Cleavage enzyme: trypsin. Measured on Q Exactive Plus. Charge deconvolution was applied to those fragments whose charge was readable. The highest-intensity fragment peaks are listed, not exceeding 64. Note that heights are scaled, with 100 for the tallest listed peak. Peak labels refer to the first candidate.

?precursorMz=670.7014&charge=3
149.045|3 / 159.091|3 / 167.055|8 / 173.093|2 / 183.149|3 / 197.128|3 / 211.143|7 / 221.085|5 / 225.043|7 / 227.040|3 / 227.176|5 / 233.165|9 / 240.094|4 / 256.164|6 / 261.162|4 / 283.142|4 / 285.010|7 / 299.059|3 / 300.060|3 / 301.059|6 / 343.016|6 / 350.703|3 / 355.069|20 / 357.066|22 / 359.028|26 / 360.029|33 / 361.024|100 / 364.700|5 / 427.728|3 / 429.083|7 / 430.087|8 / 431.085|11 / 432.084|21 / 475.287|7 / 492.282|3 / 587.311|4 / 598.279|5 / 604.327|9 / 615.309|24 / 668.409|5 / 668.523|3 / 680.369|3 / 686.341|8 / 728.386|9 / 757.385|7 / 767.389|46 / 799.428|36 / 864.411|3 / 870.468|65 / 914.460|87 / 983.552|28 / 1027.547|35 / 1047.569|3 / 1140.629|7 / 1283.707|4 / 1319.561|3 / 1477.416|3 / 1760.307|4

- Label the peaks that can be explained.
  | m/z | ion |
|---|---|
| 227.176 | LI internal |
| 233.165 | LF-CO internal |
| 256.164 | IAA internal |
| 261.162 | LF internal |
| 364.700 | b(7)(2+) |
| 475.287 | y(4) |
| 492.282 | b(10)(2+) |
| 587.311 | a(6) |
| 598.279 | b(6)-NH3 |
| 604.327 | y(5) |
| 615.309 | b(6) |
| 728.386 | b(7) |
| 767.389 | y(6) |
| 799.428 | b(8) |
| 870.468 | b(9) |
| 914.460 | y(7) |
| 983.552 | b(10) |
| 1027.547 | y(8) |
| 1140.629 | y(9) |

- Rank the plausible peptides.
    SDKGNLIAAILFYENTLK (confidence 99%)

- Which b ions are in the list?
  b6, b7, b8, b9 and b10.

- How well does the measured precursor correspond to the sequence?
  We calculate m/z 670.7017, so the error is -0.5 ppm.

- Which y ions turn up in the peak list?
  y4, y5, y6, y7, y8 and y9.